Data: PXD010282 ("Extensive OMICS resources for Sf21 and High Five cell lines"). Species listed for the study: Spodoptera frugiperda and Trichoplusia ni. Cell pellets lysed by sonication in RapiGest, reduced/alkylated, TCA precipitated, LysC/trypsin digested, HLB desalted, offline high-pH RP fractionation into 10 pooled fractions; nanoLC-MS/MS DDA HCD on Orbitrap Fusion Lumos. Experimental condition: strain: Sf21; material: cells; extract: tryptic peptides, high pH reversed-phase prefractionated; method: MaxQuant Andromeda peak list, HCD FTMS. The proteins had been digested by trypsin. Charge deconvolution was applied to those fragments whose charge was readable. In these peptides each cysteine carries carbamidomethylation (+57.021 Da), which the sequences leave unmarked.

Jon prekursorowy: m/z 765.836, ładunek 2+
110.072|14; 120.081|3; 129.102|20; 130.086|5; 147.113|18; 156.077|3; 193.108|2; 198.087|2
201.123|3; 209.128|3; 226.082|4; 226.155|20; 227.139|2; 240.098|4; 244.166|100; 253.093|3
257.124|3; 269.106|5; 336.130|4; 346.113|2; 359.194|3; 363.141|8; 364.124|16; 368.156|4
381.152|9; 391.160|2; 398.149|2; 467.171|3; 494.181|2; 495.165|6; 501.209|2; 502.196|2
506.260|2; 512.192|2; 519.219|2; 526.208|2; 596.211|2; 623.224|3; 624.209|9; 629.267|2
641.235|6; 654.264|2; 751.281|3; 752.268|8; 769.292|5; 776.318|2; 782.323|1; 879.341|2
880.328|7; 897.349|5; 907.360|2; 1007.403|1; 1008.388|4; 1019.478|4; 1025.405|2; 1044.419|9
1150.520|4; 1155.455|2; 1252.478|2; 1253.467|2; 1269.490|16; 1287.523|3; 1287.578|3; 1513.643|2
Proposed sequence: QDHMEQQQFDPK, probability 99%
Elemental formula: C64H95N19O23S
Matched intensity: 85%
Bonds covered: 10 of 11
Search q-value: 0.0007
Observed mass: 1529.657 Da
Annotated peaks:
110.072|14 H immonium; 120.081|3 F immonium; 129.102|20 y(1)-H2O; 130.086|5 y(1)-NH3; 147.113|18 y(1); 156.077|3 unknown; 193.108|2 unknown; 198.087|2 unknown
201.123|3 unknown; 209.128|3 unknown; 226.082|4 b(2)-H2O; 226.155|20 y(2)-H2O; 227.139|2 y(2)-NH3; 240.098|4 unknown; 244.166|100 y(2); 253.093|3 int DH
257.124|3 int QQ; 269.106|5 int HM; 336.130|4 unknown; 346.113|2 unknown; 359.194|3 y(3); 363.141|8 b(3)-H2O; 364.124|16 b(3)-NH3; 368.156|4 unknown
381.152|9 b(3); 391.160|2 int QFD; 398.149|2 int HME; 467.171|3 unknown; 494.181|2 b(4)-H2O; 495.165|6 b(4)-NH3; 501.209|2 unknown; 502.196|2 unknown
506.260|2 y(4); 512.192|2 b(4); 519.219|2 int QQFD; 526.208|2 int HMEQ; 596.211|2 unknown; 623.224|3 b(5)-H2O; 624.209|9 b(5)-NH3; 629.267|2 unknown
641.235|6 b(5); 654.264|2 unknown; 751.281|3 b(6)-H2O; 752.268|8 b(6)-NH3; 769.292|5 b(6); 776.318|2 unknown; 782.323|1 unknown; 879.341|2 b(7)-H2O
880.328|7 b(7)-NH3; 897.349|5 b(7); 907.360|2 unknown; 1007.403|1 b(8)-H2O; 1008.388|4 b(8)-NH3; 1019.478|4 y(8); 1025.405|2 b(8); 1044.419|9 unknown
1150.520|4 y(9); 1155.455|2 b(9)-NH3; 1252.478|2 unknown; 1253.467|2 unknown; 1269.490|16 b(10)-H2O; 1287.523|3 unknown; 1287.578|3 y(10); 1513.643|2 unknown